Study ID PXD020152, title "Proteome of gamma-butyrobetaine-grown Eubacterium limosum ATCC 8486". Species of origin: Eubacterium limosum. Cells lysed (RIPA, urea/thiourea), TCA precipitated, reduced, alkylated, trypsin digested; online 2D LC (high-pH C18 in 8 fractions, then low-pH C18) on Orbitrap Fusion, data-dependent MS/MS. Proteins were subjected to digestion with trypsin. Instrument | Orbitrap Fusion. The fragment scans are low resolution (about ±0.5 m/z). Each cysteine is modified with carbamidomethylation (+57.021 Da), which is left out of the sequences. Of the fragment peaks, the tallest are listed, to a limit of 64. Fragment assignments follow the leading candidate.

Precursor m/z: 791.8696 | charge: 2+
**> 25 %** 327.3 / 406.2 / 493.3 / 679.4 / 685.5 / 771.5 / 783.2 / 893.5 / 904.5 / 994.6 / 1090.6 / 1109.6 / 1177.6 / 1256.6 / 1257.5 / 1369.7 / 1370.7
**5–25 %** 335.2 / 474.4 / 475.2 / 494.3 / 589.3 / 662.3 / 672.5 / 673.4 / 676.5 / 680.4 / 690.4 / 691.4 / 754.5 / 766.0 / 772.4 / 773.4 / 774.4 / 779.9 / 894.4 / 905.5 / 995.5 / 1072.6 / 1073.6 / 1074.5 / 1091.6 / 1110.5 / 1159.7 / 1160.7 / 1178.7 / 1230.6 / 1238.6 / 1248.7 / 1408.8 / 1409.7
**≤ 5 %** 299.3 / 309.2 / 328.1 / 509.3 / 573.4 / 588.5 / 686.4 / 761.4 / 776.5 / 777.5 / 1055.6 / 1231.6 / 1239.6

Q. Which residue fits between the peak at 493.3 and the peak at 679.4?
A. The step is 186.1; tryptophan (W) has residue mass 186.1 and matches it.

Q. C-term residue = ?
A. Arginine (R)

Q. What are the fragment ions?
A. 335.2 (y2), 406.2 (y3), 493.3 (y4), 679.4 (y5), 893.5 (y7), 994.6 (y8), 1109.6 (y9), 1256.6 (y10), 1369.7 (y11), 685.5 (y11++), 327.3 (b3), 474.4 (b4), 589.3 (b5), 690.4 (b6), 904.5 (b8), 1090.6 (b9), 1177.6 (b10), 1248.7 (b11), 1408.8 (b12), 776.5 (y6-H2O), 777.5 (y6-NH3), 1238.6 (y10-H2O), 676.5 (y11-H2O++), 309.2 (b3-H2O), 672.5 (b6-H2O), 673.4 (b6-NH3), 771.5 (b7-H2O), 1072.6 (b9-H2O), 1230.6 (b11-H2O), 299.3 (a3), 761.4 (a7), 783.2 (precursor-H2O++), 494.3 (y4 isotope), 680.4 (y5 isotope), 691.4 (b6 isotope), 894.4 (y7 isotope), 905.5 (b8 isotope), 995.5 (y8 isotope), 1091.6 (b9 isotope), 1110.5 (y9 isotope), 1178.7 (b10 isotope), 1257.5 (y10 isotope), 1370.7 (y11 isotope), 1409.7 (b12 isotope)

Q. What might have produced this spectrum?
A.
  NVLFDTVDWSACR	99%

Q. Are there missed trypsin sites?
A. No missed sites.

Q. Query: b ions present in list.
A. b3, b4, b5, b6, b8, b9, b10, b11 and b12.